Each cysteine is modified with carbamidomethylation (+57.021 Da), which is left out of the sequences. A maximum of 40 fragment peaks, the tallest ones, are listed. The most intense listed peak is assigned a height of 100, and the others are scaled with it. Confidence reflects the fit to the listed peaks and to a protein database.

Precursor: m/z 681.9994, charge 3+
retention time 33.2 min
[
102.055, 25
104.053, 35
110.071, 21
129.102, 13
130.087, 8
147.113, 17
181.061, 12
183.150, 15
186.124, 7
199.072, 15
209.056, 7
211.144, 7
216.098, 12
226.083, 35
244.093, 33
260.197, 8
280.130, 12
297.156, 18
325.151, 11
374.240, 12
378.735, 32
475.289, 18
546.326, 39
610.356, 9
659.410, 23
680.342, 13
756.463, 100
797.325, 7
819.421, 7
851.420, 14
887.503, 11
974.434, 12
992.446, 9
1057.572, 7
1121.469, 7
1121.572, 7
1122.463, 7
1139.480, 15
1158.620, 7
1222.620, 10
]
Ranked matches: {"ENVDNLHTSM(ox)MPLATNLK": "98%"}
Chemical formula: C85H142N24O30S2
Error: -0.1 ppm
Bond coverage: 13 of 17
Species: Mus musculus
Residues the ladder does not order: E1-N2, D4-L6, S9-M10
Interpreted peaks:
[
102.055, 25 = a1
104.053, 35 = imm(M)
110.071, 21 = imm(H)
129.102, 13 = y1-H2O
130.087, 8 = y1-NH3
147.113, 17 = y1
181.061, 12 = ?
183.150, 15 = internal PL-CO
186.124, 7 = ?
199.072, 15 = ?
209.056, 7 = ?
211.144, 7 = internal PL
216.098, 12 = a2
226.083, 35 = b2-H2O
244.093, 33 = b2
260.197, 8 = y2
280.130, 12 = ?
297.156, 18 = ?
325.151, 11 = b3-H2O
374.240, 12 = y3
378.735, 32 = y7++
475.289, 18 = y4
546.326, 39 = y5
610.356, 9 = internal PLATNL
659.410, 23 = y6
680.342, 13 = y12++
756.463, 100 = y7
797.325, 7 = ?
819.421, 7 = y15-CH4SO++
851.420, 14 = y15++
887.503, 11 = y8
974.434, 12 = ?
992.446, 9 = b9-H2O
1057.572, 7 = y10-CH4SO
1121.469, 7 = ?
1121.572, 7 = y10
1122.463, 7 = ?
1139.480, 15 = b10-H2O
1158.620, 7 = y11-CH4SO
1222.620, 10 = y11
]

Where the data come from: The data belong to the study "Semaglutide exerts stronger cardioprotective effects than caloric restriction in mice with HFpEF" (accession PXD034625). Derived from Mus musculus. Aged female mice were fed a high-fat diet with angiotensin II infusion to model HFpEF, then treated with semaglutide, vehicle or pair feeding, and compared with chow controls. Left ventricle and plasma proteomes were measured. Recorded for this sample: material: blood plasma. The protease here was trypsin. Fragmentation was carried out by HCD.